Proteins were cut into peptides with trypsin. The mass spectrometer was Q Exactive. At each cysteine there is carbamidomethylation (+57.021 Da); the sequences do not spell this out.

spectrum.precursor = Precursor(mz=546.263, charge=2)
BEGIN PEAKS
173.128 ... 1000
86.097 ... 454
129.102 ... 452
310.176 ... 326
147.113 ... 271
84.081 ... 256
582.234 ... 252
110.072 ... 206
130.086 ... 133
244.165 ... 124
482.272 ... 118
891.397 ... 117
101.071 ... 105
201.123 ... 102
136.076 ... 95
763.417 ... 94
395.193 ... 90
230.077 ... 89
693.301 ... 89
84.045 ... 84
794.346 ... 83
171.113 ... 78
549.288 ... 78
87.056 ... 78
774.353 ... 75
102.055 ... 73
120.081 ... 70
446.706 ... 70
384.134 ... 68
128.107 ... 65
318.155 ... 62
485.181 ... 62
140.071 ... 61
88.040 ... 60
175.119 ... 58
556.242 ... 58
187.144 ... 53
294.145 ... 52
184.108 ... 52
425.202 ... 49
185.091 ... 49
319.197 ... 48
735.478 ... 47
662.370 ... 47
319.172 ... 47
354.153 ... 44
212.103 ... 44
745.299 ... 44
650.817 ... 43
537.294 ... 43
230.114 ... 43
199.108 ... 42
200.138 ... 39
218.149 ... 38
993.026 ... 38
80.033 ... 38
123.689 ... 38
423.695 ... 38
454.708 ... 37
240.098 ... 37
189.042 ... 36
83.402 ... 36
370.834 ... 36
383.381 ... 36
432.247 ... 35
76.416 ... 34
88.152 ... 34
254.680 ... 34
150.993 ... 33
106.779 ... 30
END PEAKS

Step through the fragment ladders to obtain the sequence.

Precursor (2+) at m/z 546.263: neutral mass 1090.511 Da.

y-ion ladder, read starting at the C-terminus, from H2O plus a proton (19.018):
y1 147.113: +128.095 = K
y2 310.176: +163.063 = Y
y3 425.202: +115.026 = D
y4 556.242: +131.040 = M
y5 693.301: +137.059 = H
y6 794.346: +101.045 = T
y7 891.397: +97.051 = P
Step from the last y ion to MH+: 200.12 = a gap (could be L/I + S, or T + V, in either order)

These steps get as far as <200.12>PTHMDYK, leaving the gaps open.

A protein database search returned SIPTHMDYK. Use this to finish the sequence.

- SI: calculated 200.116, observed 200.12
Calculated mass 1090.512 Da; observed 1090.511 Da.

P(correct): 0.99
Matched peaks: 84.081 (immonium K-NH3), 86.097 (immonium L/I), 88.040 (immonium D), 110.072 (immonium H), 129.102 (y1-H2O), 130.086 (y1-NH3), 136.076 (immonium Y), 147.113 (y1), 171.113 (internal PT-CO), 173.128 (a2), 199.108 (internal PT), 201.123 (b2), 310.176 (y2), 384.134 (internal HMD), 425.202 (y3), 485.181 (internal THMD), 556.242 (y4), 582.234 (internal PTHMD), 693.301 (y5), 745.299 (internal PTHMDY), 794.346 (y6), 891.397 (y7)